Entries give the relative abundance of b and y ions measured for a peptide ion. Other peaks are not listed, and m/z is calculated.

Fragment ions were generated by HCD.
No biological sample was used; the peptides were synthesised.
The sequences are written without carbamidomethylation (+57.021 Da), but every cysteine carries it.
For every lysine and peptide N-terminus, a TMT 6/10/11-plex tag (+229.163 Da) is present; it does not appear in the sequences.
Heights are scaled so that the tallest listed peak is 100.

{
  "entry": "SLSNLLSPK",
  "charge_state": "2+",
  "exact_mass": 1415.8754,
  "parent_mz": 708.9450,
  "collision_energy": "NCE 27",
  "data": {"1100.69": [5, "y(8)"], "987.60": [12, "y(7)"], "944.56": [36, "b(7)"], "900.57": [6, "y(6)"], "857.53": [35, "b(6)"], "786.53": [8, "y(5)"], "744.45": [39, "b(5)"], "673.44": [37, "y(4)"], "631.36": [20, "b(4)"], "560.36": [56, "y(3)"], "517.32": [16, "b(3)"], "473.33": [100, "y(2)"], "430.29": [23, "b(2)"], "376.28": [11, "y(1)"], "317.20": [21, "b(1)"]}
}

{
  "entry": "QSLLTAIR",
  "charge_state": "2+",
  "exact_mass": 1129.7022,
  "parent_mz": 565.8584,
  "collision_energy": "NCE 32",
  "data": {"956.60": [39, "b(7)"], "843.51": [78, "b(6)"], "773.49": [60, "y(7)"], "772.48": [35, "b(5)"], "686.46": [9, "y(6)"], "671.43": [35, "b(4)"], "573.37": [11, "y(5)"], "558.34": [36, "b(3)"], "460.29": [6, "y(4)"], "445.26": [15, "b(2)"], "387.25": [5, "y(7)++"], "359.24": [11, "y(3)"], "358.23": [38, "b(1)"], "288.20": [5, "y(2)"], "175.12": [100, "y(1)"]}
}

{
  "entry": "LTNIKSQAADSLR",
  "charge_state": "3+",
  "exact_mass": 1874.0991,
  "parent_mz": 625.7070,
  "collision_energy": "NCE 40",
  "data": {"1204.68": [4, "y(9)"], "851.00": [20, "b(12)++"], "847.43": [20, "y(8)"], "794.46": [12, "b(11)++"], "766.93": [11, "y(12)++"], "760.39": [5, "y(7)"], "750.94": [45, "b(10)++"], "716.41": [9, "y(11)++"], "693.43": [9, "b(9)++"], "671.43": [11, "b(4)"], "659.39": [6, "y(10)++"], "657.91": [14, "b(8)++"], "632.34": [9, "y(6)"], "622.39": [20, "b(7)++"], "602.85": [6, "y(9)++"], "561.30": [7, "y(5)"], "558.34": [39, "b(3)"], "514.85": [23, "b(5)++"], "490.26": [7, "y(4)"], "444.30": [12, "b(2)"], "375.24": [100, "y(3)"], "343.25": [30, "b(1)"], "288.20": [5, "y(2)"], "175.12": [76, "y(1)"]}
}

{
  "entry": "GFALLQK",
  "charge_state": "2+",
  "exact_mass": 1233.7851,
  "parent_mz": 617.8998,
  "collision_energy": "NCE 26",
  "data": {"948.61": [35, "y(6)"], "859.52": [55, "b(6)"], "801.54": [65, "y(5)"], "731.47": [92, "b(5)"], "730.50": [63, "y(4)"], "505.30": [71, "b(3)"], "504.33": [100, "y(2)"], "434.26": [56, "b(2)"], "376.28": [89, "y(1)"], "287.19": [39, "b(1)"]}
}

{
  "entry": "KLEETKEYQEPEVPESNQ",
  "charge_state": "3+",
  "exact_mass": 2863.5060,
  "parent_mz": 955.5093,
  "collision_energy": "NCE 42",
  "data": {"1096.61": [44, "b(12)++"], "1059.65": [7, "b(5)"], "1032.09": [26, "b(11)++"], "983.56": [79, "b(10)++"], "958.60": [31, "b(4)"], "919.04": [93, "b(9)++"], "855.01": [61, "b(8)++"], "829.55": [37, "b(3)"], "773.48": [99, "b(7)++"], "708.96": [29, "b(6)++"], "700.51": [24, "b(2)"], "587.43": [78, "b(1)"], "574.25": [51, "y(5)"], "479.80": [7, "b(4)++"], "415.28": [21, "b(3)++"], "350.76": [5, "b(2)++"], "348.15": [23, "y(3)"], "294.22": [6, "b(1)++"], "261.12": [39, "y(2)"], "147.08": [100, "y(1)"]}
}

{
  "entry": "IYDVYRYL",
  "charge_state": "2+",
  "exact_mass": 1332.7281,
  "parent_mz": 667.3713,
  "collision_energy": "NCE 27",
  "data": {"991.49": [24, "y(7)"], "883.48": [8, "b(5)"], "828.43": [3, "y(6)"], "720.41": [21, "b(4)"], "713.40": [87, "y(5)"], "621.34": [100, "b(3)"], "614.33": [5, "y(4)"], "601.82": [14, "b(7)++"], "520.29": [65, "b(6)++"], "506.32": [8, "b(2)"], "343.25": [30, "b(1)"], "295.17": [10, "y(2)"]}
}

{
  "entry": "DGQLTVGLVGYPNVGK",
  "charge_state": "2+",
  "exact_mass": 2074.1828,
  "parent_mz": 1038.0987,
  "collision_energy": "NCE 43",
  "data": {"1169.67": [10, "b(10)"], "1112.65": [9, "b(9)"], "1013.58": [28, "b(8)"], "963.55": [18, "y(7)"], "906.52": [13, "y(6)"], "900.50": [64, "b(7)"], "843.48": [22, "b(6)"], "744.41": [63, "b(5)"], "743.46": [81, "y(5)"], "646.41": [12, "y(4)"], "643.36": [54, "b(4)"], "532.37": [16, "y(3)"], "530.28": [100, "b(3)"], "433.30": [72, "y(2)"], "402.22": [29, "b(2)"], "376.28": [29, "y(1)"], "345.20": [45, "b(1)"]}
}

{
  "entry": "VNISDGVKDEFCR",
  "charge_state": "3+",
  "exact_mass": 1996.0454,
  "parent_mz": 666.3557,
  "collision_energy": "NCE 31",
  "data": {"1083.55": [1, "y(6)"], "914.51": [1, "b(7)"], "911.97": [11, "b(12)++"], "834.91": [18, "y(12)++"], "831.96": [9, "b(11)++"], "815.45": [3, "b(6)"], "777.89": [5, "y(11)++"], "758.42": [58, "b(5)"], "726.29": [1, "y(5)"], "721.35": [5, "y(10)++"], "693.90": [38, "b(9)++"], "677.83": [2, "y(9)++"], "636.39": [7, "b(8)++"], "620.32": [100, "y(8)++"], "611.26": [18, "y(4)"], "556.37": [5, "b(3)"], "542.28": [2, "y(6)++"], "482.22": [6, "y(3)"], "443.28": [5, "b(2)"], "329.24": [7, "b(1)"], "175.12": [6, "y(1)"]}
}

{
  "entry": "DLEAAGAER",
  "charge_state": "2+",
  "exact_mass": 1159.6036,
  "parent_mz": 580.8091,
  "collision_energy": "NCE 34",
  "data": {"986.50": [29, "b(8)"], "857.46": [22, "b(7)"], "816.42": [23, "y(8)"], "786.42": [21, "b(6)"], "729.40": [20, "b(5)"], "703.34": [11, "y(7)"], "658.36": [22, "b(4)"], "587.32": [37, "b(3)"], "574.29": [32, "y(6)"], "503.26": [9, "y(5)"], "458.28": [11, "b(2)"], "432.22": [6, "y(4)"], "375.20": [2, "y(3)"], "345.20": [36, "b(1)"], "304.16": [3, "y(2)"], "175.12": [100, "y(1)"]}
}

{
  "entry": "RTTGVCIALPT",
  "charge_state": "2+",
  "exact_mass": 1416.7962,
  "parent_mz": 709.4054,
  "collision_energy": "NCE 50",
  "data": {"1088.61": [2, "b(8)"], "1017.57": [7, "b(7)"], "904.49": [15, "b(6)"], "744.46": [24, "b(5)"], "645.39": [20, "b(4)"], "588.37": [3, "b(3)"], "544.81": [1, "b(8)++"], "509.29": [4, "b(7)++"], "487.32": [2, "b(2)"], "452.75": [49, "b(6)++"], "386.27": [16, "b(1)"], "372.73": [14, "b(5)++"], "217.12": [100, "y(2)"], "120.07": [2, "y(1)"]}
}

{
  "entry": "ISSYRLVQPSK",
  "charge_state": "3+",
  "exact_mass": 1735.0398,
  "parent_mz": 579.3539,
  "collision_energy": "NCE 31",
  "data": {"1176.69": [6, "b(8)"], "1048.64": [2, "b(7)"], "900.57": [10, "y(6)"], "787.49": [9, "y(5)"], "697.40": [54, "y(10)++"], "688.42": [17, "y(4)"], "680.89": [2, "b(10)++"], "680.38": [6, "b(4)"], "653.89": [6, "y(9)++"], "637.38": [3, "b(9)++"], "610.37": [4, "y(8)++"], "588.85": [28, "b(8)++"], "560.36": [100, "y(3)"], "528.84": [2, "y(7)++"], "524.82": [10, "b(7)++"], "517.32": [8, "b(3)"], "475.29": [8, "b(6)++"], "463.31": [10, "y(2)"], "430.29": [5, "b(2)"], "418.75": [26, "b(5)++"], "376.28": [15, "y(1)"], "344.71": [2, "y(4)++"], "343.25": [20, "b(1)"], "280.68": [14, "y(3)++"], "232.16": [2, "y(2)++"]}
}

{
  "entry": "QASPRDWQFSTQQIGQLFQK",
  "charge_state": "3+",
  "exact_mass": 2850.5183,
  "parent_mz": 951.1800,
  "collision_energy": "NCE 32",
  "data": {"1533.76": [3, "b(11)"], "1506.85": [2, "y(11)"], "1318.77": [4, "y(9)"], "1247.66": [10, "y(19)++"], "1238.63": [5, "b(19)++"], "1212.14": [4, "y(18)++"], "1198.62": [3, "b(8)"], "1190.71": [11, "y(8)"], "1174.60": [9, "b(18)++"], "1168.62": [3, "y(17)++"], "1101.07": [16, "b(17)++"], "1062.65": [25, "y(7)"], "1044.53": [35, "b(16)++"], "980.50": [20, "b(15)++"], "949.57": [100, "y(6)"], "895.44": [95, "b(13)++"], "892.55": [17, "y(5)"], "884.48": [11, "b(6)"], "831.42": [36, "b(12)++"], "769.45": [2, "b(5)"], "767.39": [12, "b(11)++"], "764.49": [41, "y(4)"], "716.86": [9, "b(10)++"], "710.41": [2, "y(10)++"], "673.35": [12, "b(9)++"], "651.40": [76, "y(3)"], "599.81": [9, "b(8)++"], "535.78": [4, "b(7)++"], "531.83": [3, "y(7)++"], "516.30": [16, "b(3)"], "504.33": [51, "y(2)"], "442.74": [56, "b(6)++"], "429.27": [12, "b(2)"], "385.23": [5, "b(5)++"], "376.28": [50, "y(1)"], "358.23": [25, "b(1)"], "252.67": [1, "y(2)++"], "120.08": [4, "Imm-F"]}
}

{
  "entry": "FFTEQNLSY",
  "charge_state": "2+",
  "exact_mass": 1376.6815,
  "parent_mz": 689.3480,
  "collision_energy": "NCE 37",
  "data": {"1109.58": [5, "b(7)"], "996.50": [78, "b(6)"], "882.46": [85, "b(5)"], "754.40": [100, "b(4)"], "625.35": [66, "b(3)"], "524.31": [54, "b(2)"], "377.24": [34, "b(1)"], "269.11": [30, "y(2)"], "182.08": [35, "y(1)"]}
}

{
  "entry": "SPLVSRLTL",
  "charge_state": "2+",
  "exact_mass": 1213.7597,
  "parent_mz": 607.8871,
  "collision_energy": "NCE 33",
  "data": {"898.57": [70, "y(8)"], "801.52": [3, "y(7)"], "713.44": [6, "b(5)"], "688.44": [7, "y(6)"], "626.41": [40, "b(4)"], "589.37": [7, "y(5)"], "542.34": [26, "b(8)++"], "527.34": [22, "b(3)"], "491.82": [8, "b(7)++"], "449.79": [3, "y(8)++"], "435.27": [46, "b(6)++"], "346.23": [2, "y(3)"], "317.20": [100, "b(1)"], "233.15": [19, "y(2)"], "132.10": [3, "y(1)"]}
}